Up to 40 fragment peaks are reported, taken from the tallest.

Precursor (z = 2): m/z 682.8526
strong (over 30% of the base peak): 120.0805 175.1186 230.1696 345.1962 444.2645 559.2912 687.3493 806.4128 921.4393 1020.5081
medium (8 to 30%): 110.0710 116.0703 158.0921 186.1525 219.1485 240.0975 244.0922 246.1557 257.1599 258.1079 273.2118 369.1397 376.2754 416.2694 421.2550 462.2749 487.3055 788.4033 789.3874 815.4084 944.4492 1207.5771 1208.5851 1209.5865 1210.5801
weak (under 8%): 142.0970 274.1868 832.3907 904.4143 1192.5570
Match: [TMT6plex]-DVN[Deamidated]QQEFVR
Chance of being right: 0.99
Molecular formula: C56[13C]4H94N15[15N]O20
Monoisotopic mass: 1363.6935 Da
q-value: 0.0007
From protein: Small ribosomal subunit protein eS19 (RPS19, P39019)
Protein positions: 8-16
Organism: Homo sapiens
Residues the ladder does not order: none
Marked peaks:
y1	175.12
y2	274.19
y3	421.26
y6	806.41
y7	921.44
y8	1020.51
b1	345.20
b2	444.26
b3	559.29
b4	687.35
b5	815.41
b6	944.45
y1-NH3	158.09
y2-NH3	257.16
y6-H2O	788.40
y6-NH3	789.39
y7-NH3	904.41
a2	416.27
internal QE-H2O	240.10
internal N[Deamidated]Q	244.09
internal QE	258.11
immonium F	120.08
whole tag	230.17

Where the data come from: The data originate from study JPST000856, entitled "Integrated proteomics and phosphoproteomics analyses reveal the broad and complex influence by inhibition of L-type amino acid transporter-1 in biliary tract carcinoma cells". Sampled organism(s): Homo sapiens. Conditions of this sample: strain: KKU-055; material: biliary tract cancer cells; extract: whole proteome. Proteolysis was carried out with trypsin. Instrument = Q Exactive.